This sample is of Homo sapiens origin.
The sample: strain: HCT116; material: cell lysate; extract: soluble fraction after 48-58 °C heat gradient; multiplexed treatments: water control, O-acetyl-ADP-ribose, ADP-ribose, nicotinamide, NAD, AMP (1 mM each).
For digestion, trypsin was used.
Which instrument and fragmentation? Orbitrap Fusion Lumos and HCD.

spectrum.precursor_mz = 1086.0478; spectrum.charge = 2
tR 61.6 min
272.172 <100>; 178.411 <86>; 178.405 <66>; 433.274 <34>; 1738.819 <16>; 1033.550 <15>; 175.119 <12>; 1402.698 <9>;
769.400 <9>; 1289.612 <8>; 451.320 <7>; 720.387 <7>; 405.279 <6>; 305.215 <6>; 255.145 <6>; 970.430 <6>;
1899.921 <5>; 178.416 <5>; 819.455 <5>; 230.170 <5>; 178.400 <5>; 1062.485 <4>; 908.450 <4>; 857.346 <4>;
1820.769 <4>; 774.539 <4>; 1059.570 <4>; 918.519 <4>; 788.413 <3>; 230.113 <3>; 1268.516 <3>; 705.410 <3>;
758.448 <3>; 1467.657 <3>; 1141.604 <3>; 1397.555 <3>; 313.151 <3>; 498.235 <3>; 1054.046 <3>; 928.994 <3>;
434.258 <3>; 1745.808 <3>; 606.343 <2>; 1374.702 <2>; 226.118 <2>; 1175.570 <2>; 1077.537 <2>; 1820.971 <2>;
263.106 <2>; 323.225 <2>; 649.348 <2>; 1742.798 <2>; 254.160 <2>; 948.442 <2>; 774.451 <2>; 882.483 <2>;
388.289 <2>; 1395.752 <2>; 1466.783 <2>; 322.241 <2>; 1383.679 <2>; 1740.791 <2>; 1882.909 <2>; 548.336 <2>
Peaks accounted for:
- y1+, 175.119
- y2+, 272.172
- y6+, 769.400
- y7+, 882.483
- y11+, 1383.679
- y14+, 1738.819
- b1+, 433.274
- b4+, 788.413
- b5+, 948.442
- b6+, 1062.485
- b7+, 1175.570
- b8+, 1289.612
- b9+, 1402.698
- b13+, 1899.921
- y2-H2O+, 254.160
- y2-NH3+, 255.145
- b13-NH3+, 1882.909
- a1+, 405.279
- a9+, 1374.702
- parent-NH3++, 1077.537
- PVWD internal, 498.235
- whole tag, 305.215
First choice: [+304.2071]-QPEEC[+57.0215]NLNLPVWDPR (0.99)
Mods: a TMTpro tag on the N-terminus and carbamidomethylation on C5
Precursor error: +0.4 ppm
Explained intensity: 45%
Cleavages seen: 9 of 14
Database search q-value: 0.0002